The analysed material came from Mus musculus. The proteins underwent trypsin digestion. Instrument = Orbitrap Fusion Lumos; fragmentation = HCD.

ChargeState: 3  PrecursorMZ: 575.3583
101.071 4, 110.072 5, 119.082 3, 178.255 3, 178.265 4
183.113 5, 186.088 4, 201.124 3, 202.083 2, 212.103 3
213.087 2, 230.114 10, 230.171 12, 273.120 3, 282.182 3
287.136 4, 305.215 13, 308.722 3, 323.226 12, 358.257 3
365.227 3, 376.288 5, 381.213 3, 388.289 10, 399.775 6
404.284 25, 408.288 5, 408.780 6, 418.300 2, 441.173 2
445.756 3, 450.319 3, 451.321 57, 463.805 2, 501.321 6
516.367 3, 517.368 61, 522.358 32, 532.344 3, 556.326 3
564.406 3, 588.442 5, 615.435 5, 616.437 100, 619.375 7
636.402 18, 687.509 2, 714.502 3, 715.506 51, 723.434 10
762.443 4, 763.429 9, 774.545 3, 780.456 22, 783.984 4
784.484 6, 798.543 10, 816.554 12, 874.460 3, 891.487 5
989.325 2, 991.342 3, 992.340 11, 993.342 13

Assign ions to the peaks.
y1 (451.321) | y2 (522.358) | y3 (636.402) | y4 (723.434) | y5 (780.456) | b1 (404.284) | b2 (517.368) | b3 (616.437) | b4 (715.506) | b5 (816.554) | y3-NH3 (619.375) | y5-H2O (762.443) | y5-NH3 (763.429) | y6-NH3 (891.487) | y6-H2O++ (445.756) | b5-H2O (798.543) | a1 (376.288) | a3 (588.442) | a4 (687.509) | int. VT-H2O (183.113) | int. QG (186.088) | int. VT (201.124) | int. SN (202.083) | int. TQ-H2O (212.103) | int. TQ (230.114) | int. QGS (273.120) | int. TQG (287.136) | imm. Q (101.071) | whole tag (305.215)

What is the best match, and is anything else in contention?
(+304.21)-VLVVTQGSNAK(+304.21)
Est. probability: 0.99

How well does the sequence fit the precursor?
The error is +2.4 ppm, given a calculated m/z of 575.3569.